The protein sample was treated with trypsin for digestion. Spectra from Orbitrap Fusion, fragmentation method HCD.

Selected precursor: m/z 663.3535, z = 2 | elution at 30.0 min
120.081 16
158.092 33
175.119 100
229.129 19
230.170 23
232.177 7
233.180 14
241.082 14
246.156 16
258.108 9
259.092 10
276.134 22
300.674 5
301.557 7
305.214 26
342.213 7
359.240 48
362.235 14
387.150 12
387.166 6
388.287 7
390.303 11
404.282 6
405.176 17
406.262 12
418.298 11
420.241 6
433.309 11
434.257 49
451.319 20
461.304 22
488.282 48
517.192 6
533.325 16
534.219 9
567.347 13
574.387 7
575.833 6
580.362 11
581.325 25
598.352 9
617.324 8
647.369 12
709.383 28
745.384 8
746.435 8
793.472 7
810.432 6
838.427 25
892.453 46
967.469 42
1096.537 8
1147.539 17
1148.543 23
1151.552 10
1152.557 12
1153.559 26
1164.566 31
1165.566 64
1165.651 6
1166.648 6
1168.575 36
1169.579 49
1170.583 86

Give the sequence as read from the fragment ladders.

Taking the precursor at m/z 663.3535 with its charge of 2+, we get a neutral mass of 1324.692 Da.

For the y series, read from the C-terminus and start from water plus a proton (19.018):
y1 175.119: +156.101 = R
y2 246.156: +71.037 = A
y3 359.240: +113.084 = L/I
y4 488.282: +129.042 = E
y5 617.324: +129.042 = E
y6 745.384: +128.060 = Q
y7 892.453: +147.069 = F
Delta (MH+ - last y): 433.25 = E with the terminal +304.21

b series, read from the N-terminus, starting from a proton (1.007):
b1 434.257: +433.250 = E with the terminal +304.21
b2 581.325: +147.068 = F
b3 709.383: +128.058 = Q
b4 838.427: +129.044 = E
b5 967.469: +129.042 = E
Delta (MH+ - H2O - last b): 340.22 = a gap of unknown composition

Calculated mass 1324.695 Da; matched peptide (tmtpro)-EFQEEIAR. The masses do not tell L from I, so that choice is not read from the ladders.

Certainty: 99%
Fragment matches: 175.12 -> y1 | 246.16 -> y2 | 359.24 -> y3 | 488.28 -> y4 | 617.32 -> y5 | 745.38 -> y6 | 892.45 -> y7 | 434.26 -> b1 | 581.33 -> b2 | 709.38 -> b3 | 838.43 -> b4 | 967.47 -> b5 | 158.09 -> y1-NH3 | 229.13 -> y2-NH3 | 342.21 -> y3-NH3 | 406.26 -> a1 | 810.43 -> a4 | 241.08 -> int(EE-H2O) | 258.11 -> int(QE) | 259.09 -> int(EE) | 276.13 -> int(FQ) | 387.15 -> int(QEE) | 387.17 -> int(FQE-H2O) | 405.18 -> int(FQE) | 534.22 -> int(FQEE) | 120.08 -> imm(F) | 305.21 -> whole tag